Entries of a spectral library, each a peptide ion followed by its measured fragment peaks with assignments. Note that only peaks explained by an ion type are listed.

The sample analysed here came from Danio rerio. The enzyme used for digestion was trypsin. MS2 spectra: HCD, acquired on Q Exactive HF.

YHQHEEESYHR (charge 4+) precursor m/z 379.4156
mz[156.592] = 40 = y(2)^2+
mz[175.119] = 76 = y(1)
mz[188.098] = 67 = y(4)^3+
mz[301.130] = 54 = b(2)
mz[312.178] = 100 = y(2)
mz[337.156] = 27 = y(5)-18^2+
mz[338.649] = 41 = y(10)^4+
mz[348.149] = 28 = b(5)^2+
mz[375.162] = 37 = p-17^4+
mz[375.412] = 42 = p-17^4+ isotope
mz[401.673] = 28 = y(6)-18^2+
mz[451.197] = 62 = y(10)^3+
mz[451.531] = 70 = y(10)^3+ isotope
mz[475.242] = 56 = y(3)
mz[562.273] = 79 = y(4)
mz[691.319] = 56 = y(5)
Match confidence: 99%

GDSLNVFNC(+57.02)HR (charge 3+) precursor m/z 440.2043
mz[145.061] = 12 = a(2)
mz[173.056] = 28 = b(2)
mz[173.129] = 52 = SL-28 internal
mz[175.120] = 21 = y(1)
mz[186.124] = 65 = NV-28 internal
mz[201.124] = 17 = SL internal
mz[214.120] = 15 = NV internal
mz[260.089] = 9 = b(3)
mz[293.628] = 8 = y(4)^2+
mz[312.177] = 8 = y(2)
mz[315.166] = 12 = SLN internal
mz[358.653] = 9 = y(5)-17^2+
mz[367.163] = 40 = y(5)^2+
mz[416.699] = 16 = y(6)^2+
mz[472.209] = 20 = y(3)
mz[473.719] = 32 = y(7)^2+
mz[586.253] = 60 = y(4)
mz[716.292] = 9 = y(5)-17
mz[733.319] = 100 = y(5)
mz[832.396] = 17 = y(6)
mz[946.429] = 19 = y(7)
Match confidence: 99%

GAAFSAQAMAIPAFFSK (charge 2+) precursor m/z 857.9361
mz[147.114] = 6 = y(1)
mz[169.097] = 4 = PA internal
mz[200.104] = 21 = b(3)
mz[234.146] = 5 = y(2)
mz[235.109] = 3 = FS internal
mz[269.125] = 8 = SAQ-18 internal
mz[287.136] = 6 = SAQ internal
mz[316.166] = 6 = PAF internal
mz[358.173] = 6 = SAQA internal
mz[381.212] = 11 = y(3)
mz[406.209] = 3 = a(5)
mz[434.208] = 10 = b(5)
mz[463.233] = 6 = PAFF internal
mz[487.233] = 6 = b(6)-18
mz[505.239] = 10 = b(6)
mz[528.283] = 8 = y(4)
mz[550.267] = 4 = PAFFS internal
mz[615.287] = 4 = b(7)-18
mz[633.300] = 4 = b(7)
mz[678.364] = 4 = y(6)-18
mz[696.372] = 100 = y(6)
mz[704.341] = 7 = b(8)
mz[809.458] = 18 = y(7)
mz[880.492] = 19 = y(8)
mz[906.424] = 3 = b(10)
mz[1011.535] = 27 = y(9)
mz[1019.485] = 4 = b(11)
mz[1082.570] = 28 = y(10)
mz[1193.605] = 10 = y(11)-17
mz[1210.629] = 14 = y(11)
mz[1281.677] = 12 = y(12)
mz[1368.693] = 14 = y(13)
Match confidence: 99%